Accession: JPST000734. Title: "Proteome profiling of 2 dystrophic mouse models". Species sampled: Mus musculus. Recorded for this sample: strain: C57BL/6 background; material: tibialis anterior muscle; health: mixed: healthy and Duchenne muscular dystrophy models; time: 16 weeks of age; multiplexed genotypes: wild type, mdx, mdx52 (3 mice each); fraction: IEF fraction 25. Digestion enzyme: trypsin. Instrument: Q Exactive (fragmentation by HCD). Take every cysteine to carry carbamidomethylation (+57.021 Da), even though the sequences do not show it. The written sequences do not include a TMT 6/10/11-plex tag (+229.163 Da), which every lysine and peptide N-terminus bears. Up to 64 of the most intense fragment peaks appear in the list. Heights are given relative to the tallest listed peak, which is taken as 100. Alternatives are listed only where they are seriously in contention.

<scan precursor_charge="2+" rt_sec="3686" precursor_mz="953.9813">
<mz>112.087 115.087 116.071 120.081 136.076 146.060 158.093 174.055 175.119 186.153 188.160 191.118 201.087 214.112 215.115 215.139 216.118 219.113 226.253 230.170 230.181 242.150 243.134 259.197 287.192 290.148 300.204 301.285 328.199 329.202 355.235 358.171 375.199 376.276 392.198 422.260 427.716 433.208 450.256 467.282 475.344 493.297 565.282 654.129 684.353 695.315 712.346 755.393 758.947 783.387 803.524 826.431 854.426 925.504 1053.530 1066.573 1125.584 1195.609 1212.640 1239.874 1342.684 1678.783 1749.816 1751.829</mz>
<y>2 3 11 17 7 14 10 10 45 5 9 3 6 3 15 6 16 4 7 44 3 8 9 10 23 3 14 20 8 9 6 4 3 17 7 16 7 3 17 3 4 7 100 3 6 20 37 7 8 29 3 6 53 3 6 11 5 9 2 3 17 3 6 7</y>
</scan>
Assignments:
ion	m/z
y1	175.119
y3	375.199
y8	1053.530
y11	1342.684
b1	287.192
b2	450.256
b3	565.282
b4	712.346
b5	783.387
b6	854.426
b8	1066.573
b9	1195.609
y1-NH3	158.093
y3-NH3	358.171
y5-NH3	695.315
a1	259.197
a2	422.260
a4	684.353
a5	755.393
a6	826.431
internal FA-CO	191.118
internal AE	201.087
internal LE-CO	215.139
internal FA	219.113
internal AAV	242.150
internal LE	243.134
internal FAA	290.148
internal AAVL	355.235
internal LEW[+3.9949]	433.208
imm(R-NH3)	112.087
imm(F)	120.081
imm(Y)	136.076
whole tag	230.170
Rank 1: GYDFAAVLEW[+3.9949]FAER, 85%
Precursor mass error: +0.9 ppm | Intensity explained: 70% | Bond coverage: 10 of 13 | Precursor neutral mass: 1905.948 Da | Residues the ladder does not order: V7-L8, W10-F11, A12-E13